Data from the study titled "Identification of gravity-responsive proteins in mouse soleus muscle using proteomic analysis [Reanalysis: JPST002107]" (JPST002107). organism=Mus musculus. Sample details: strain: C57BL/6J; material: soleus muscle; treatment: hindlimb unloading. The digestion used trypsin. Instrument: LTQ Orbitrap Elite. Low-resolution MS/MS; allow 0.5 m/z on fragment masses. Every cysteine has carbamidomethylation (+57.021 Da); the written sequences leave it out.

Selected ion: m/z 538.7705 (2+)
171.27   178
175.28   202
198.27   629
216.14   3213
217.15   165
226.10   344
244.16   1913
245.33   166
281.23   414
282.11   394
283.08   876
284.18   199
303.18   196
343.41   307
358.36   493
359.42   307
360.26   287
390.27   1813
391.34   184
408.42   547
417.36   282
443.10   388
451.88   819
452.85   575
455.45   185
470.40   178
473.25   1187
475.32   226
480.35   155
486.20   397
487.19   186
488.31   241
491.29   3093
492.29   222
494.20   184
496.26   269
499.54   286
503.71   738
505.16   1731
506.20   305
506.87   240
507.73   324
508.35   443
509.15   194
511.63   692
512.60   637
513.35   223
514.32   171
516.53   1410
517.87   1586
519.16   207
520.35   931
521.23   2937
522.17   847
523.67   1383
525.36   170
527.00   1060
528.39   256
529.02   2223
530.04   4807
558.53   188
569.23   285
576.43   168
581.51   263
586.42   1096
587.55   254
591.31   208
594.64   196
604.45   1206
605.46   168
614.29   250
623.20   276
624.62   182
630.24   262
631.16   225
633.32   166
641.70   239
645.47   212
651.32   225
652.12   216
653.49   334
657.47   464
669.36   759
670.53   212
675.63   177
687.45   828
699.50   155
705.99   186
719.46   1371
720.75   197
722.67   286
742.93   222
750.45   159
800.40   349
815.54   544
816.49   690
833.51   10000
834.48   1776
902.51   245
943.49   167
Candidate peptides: {"EIQNTTNTR": 0.95}
Molecular formula: C42H73N15O18
Theoretical neutral mass: 1075.5258 Da
Cleavages seen: 4 of 8
Precursor neutral mass: 1075.526 Da
Residues whose order the peaks leave open: E1-I2, Q3-T5, N7-T8
Marked peaks: 530.04 is precursor-H2O++, 491.29 is y4+, 390.27 is y3+, 834.48 is y7+, 473.25 is y4-H2O+, 586.42 is b5+, 687.45 is b6+, 669.36 is b6-H2O+, 816.49 is y7-H2O+, 569.23 is b5-NH3+, 587.55 is b5+ M+1, 902.51 is b8+, 492.29 is y4+ M+1, 670.53 is b6-H2O+ M+1, 175.28 is y1+, 391.34 is y3+ M+1